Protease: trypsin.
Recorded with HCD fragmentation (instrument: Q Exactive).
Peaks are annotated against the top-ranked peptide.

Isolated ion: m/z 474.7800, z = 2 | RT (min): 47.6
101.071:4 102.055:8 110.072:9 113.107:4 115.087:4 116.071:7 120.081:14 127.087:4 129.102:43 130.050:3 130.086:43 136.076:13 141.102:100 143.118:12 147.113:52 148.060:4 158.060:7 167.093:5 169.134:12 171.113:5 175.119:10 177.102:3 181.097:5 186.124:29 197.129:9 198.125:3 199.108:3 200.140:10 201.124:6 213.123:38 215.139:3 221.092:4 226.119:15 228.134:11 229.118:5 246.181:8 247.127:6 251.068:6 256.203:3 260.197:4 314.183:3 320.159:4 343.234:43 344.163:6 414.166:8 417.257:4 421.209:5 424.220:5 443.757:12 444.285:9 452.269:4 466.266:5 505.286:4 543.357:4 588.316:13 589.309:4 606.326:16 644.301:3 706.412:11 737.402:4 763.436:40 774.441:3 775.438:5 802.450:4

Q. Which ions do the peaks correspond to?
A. y1+ +K at 147.11, y2+ +V at 246.18, y3+ +P at 343.23, y4+ +T at 444.29, y5+ +V at 543.36, y6+ +Y at 706.41, y7+ +G at 763.44, b1+ +(cam)-K at 186.12, b5+ at 606.33, b7+ +PV at 802.45, y1-H2O+ at 129.10, y1-NH3+ at 130.09, b2-NH3+ at 226.12, b5-H2O+ at 588.32, precursor-NH3++ at 466.27, int(PV-CO) at 169.13, int(TP-CO) at 171.11, int(TP-H2O) at 181.10, int(PV) at 197.13, int(TP) at 199.11, int(VT) at 201.12, int(GY) at 221.09, int(GYV) at 320.16, int(GYVT) at 421.21, imm(Y) at 136.08

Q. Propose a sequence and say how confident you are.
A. (cam)-KGYVTPVK
Assignment confidence: good
Alternatives: K(cam)GYVTPVK, speculative